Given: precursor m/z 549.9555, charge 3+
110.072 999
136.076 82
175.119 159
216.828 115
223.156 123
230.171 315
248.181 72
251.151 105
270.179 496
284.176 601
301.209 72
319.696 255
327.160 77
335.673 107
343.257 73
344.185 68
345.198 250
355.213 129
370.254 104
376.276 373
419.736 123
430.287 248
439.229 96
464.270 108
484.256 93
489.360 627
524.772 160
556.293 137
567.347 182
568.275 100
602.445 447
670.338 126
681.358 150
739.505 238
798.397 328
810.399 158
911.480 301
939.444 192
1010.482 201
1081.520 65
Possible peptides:
1. (+229.16)-ISHAAEELETYR (0.99)
Molecular formula: C69[13C]4H115N18[15N]O24
Precursor error: -1.2 ppm
Matched intensity: 50%
Bonds covered: 10 of 11
Organism: Rattus norvegicus
Peak identities: 110.072 [immonium H]; 136.076 [immonium Y]; 175.119 [y_1]; 230.171 [cleaved tag]; 284.176 [b_3++]; 319.696 [b_4++]; 343.257 [b_1]; 344.185 [int(LET)]; 355.213 [b_5++]; 419.736 [b_6++]; 430.287 [b_2]; 439.229 [y_3]; 484.256 [b_7++]; 567.347 [b_3]; 568.275 [y_4]; 681.358 [y_5]; 810.399 [y_6]; 939.444 [y_7]; 1010.482 [y_8]; 1081.520 [y_9]
Looks chimeric with: (+229.16)-DPNNQLHIIK(+229.16) [z=3] - 376.276 [y_1]; 489.360 [y_2]; 556.293 [b_3]; 602.445 [y_3]; 670.338 [b_4]; 739.505 [y_4]; 798.397 [b_5]; 911.480 [b_6]

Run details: The sample was taken from Rattus norvegicus. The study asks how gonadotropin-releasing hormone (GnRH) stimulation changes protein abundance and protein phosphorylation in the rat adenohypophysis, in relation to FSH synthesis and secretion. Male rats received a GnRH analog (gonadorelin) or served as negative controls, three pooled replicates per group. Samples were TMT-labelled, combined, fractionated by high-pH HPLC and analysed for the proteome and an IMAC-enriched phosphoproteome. Sample details: material: adenohypophysis; multiplexed conditions: negative control and GnRH (gonadorelin) treated. The proteins were cleaved with trypsin. Instrument used: Q Exactive HF. Fragmentation used: HCD.